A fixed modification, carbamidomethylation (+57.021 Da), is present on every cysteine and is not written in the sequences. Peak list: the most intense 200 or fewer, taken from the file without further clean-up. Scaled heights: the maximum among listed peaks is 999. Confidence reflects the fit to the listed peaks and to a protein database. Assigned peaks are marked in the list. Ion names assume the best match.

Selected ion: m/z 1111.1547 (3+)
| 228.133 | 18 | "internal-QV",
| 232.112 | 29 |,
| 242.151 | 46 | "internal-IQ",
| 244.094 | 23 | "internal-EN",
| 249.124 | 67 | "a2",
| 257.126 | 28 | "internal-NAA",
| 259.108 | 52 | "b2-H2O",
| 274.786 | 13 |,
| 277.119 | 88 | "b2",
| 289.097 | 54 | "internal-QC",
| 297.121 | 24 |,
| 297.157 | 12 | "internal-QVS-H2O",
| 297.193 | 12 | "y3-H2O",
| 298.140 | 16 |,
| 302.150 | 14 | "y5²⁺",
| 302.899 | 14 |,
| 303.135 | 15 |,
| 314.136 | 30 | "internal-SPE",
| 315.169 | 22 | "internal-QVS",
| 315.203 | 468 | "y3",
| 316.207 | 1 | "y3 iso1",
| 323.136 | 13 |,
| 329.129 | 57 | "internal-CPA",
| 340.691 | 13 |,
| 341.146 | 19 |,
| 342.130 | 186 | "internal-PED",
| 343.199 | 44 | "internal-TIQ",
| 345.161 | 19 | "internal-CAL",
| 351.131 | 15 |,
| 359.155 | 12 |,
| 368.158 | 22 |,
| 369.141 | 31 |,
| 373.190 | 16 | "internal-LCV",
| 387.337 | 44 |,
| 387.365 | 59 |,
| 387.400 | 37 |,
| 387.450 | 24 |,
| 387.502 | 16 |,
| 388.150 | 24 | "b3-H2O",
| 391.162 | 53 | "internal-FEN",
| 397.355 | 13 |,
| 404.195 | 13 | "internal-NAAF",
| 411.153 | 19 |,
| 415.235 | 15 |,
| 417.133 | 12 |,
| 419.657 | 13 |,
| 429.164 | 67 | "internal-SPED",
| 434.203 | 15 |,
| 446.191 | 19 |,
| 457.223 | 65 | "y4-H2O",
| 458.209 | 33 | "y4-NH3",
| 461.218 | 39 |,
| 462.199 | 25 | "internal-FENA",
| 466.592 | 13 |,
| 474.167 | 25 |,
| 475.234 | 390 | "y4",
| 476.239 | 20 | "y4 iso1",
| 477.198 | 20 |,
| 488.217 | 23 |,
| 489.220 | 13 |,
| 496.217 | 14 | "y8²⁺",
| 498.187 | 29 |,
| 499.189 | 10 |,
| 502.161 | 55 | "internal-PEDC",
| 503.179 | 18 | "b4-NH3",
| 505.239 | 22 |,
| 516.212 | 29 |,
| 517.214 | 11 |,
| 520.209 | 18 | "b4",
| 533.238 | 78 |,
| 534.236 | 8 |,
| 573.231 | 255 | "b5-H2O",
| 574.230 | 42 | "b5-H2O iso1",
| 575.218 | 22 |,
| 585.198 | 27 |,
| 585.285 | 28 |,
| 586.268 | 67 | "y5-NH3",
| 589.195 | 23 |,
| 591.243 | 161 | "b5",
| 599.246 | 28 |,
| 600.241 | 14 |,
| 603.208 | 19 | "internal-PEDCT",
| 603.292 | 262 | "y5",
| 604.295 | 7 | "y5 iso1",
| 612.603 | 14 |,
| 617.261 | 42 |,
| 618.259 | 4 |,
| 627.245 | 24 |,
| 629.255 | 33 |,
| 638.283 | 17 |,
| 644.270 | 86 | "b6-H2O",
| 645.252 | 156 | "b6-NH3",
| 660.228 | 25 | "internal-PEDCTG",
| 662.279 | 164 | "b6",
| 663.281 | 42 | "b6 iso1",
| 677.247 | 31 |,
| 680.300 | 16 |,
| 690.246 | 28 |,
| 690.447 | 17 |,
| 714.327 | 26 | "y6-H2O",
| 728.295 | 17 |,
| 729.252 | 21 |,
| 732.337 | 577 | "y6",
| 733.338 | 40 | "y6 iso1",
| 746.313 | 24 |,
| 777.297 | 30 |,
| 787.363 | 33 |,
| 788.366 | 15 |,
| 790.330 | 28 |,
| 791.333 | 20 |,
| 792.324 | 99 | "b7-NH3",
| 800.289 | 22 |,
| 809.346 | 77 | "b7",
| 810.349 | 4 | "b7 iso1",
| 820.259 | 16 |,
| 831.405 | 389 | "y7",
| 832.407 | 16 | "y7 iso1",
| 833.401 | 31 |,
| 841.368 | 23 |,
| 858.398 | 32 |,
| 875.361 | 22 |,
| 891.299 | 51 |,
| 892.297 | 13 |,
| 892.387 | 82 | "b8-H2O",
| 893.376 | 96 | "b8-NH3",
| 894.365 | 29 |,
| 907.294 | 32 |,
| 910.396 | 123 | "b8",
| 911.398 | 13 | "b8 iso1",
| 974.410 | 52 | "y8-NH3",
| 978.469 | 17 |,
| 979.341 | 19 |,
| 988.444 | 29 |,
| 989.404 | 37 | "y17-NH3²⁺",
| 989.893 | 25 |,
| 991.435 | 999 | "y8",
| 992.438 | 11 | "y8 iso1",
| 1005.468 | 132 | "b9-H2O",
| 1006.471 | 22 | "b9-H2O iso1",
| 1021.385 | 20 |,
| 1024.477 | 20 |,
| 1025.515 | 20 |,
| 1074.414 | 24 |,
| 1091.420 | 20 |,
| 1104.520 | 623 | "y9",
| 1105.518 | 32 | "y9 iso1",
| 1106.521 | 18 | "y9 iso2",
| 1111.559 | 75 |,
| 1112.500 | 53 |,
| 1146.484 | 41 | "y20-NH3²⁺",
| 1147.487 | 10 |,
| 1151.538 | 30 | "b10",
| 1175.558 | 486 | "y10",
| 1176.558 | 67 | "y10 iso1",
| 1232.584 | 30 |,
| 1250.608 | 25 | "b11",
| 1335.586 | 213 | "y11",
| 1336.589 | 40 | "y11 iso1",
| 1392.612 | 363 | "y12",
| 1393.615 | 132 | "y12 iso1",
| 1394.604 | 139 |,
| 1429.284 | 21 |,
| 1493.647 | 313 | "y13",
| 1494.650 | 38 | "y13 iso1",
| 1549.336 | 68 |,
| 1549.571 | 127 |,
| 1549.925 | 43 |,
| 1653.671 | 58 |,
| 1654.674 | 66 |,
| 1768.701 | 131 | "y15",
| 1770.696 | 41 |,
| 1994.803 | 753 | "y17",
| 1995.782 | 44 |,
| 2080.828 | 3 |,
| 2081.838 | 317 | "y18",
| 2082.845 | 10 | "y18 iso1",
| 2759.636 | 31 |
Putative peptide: EFENAAFTIQVSPEDCTGCALCVEQCPAK [confident]
Mods: only the fixed ones
Formula: C139H215N37O50S4
Precursor mass error: +3.6 ppm
Matched intensity: 79%
Bonds covered: 21 of 28
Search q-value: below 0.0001
Precursor neutral mass: 3330.442 Da

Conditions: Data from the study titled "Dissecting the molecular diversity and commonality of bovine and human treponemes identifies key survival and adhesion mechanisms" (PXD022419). Experimental condition: organism: Treponema phagedenis; material: cell pellet. The digestion used trypsin. Source instrument: Q Exactive.